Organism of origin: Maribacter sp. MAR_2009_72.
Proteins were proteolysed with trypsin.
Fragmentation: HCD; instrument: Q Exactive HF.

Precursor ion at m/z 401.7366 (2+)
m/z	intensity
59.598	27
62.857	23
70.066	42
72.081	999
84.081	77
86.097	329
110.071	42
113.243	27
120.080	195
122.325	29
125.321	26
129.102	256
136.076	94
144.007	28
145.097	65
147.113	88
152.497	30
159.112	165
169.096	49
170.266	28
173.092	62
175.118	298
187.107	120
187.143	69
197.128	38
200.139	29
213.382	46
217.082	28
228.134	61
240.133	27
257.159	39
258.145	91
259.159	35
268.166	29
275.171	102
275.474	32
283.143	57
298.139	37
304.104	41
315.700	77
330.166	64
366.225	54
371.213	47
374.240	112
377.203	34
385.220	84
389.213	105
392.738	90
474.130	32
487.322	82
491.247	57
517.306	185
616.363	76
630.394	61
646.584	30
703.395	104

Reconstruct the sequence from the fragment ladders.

In neutral form, the 2+ precursor at m/z 401.7366 has a mass of 801.459 Da.

Here is the y series, read from the C-terminus and starting from water plus a proton (19.018):
y1 147.113: +128.095 = K
y2 275.171: +128.058 = Q
y3 374.240: +99.069 = V
y4 487.322: +113.082 = L/I
y5 616.363: +129.041 = E
y6 703.395: +87.032 = S
MH+ minus the last y ion: 99.07 = V

Match = VSEIVQK, mass (calc.) = 801.460 Da. Telling L from I takes more than these masses.

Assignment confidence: high, 99%
Peak identities:
ion	m/z
imm(V)	72.081
imm(K-NH3)	84.081
imm(L/I)	86.097
y1-H2O	129.102
y1	147.113
a2	159.112
b2-H2O	169.096
b2	187.107
VQ-CO internal	200.139
SE internal	217.082
VQ internal	228.134
y2-H2O	257.159
y2-NH3	258.145
y2	275.171
b3-H2O	298.139
SEI internal	330.166
y3	374.240
y4	487.322
y5	616.363
y6	703.395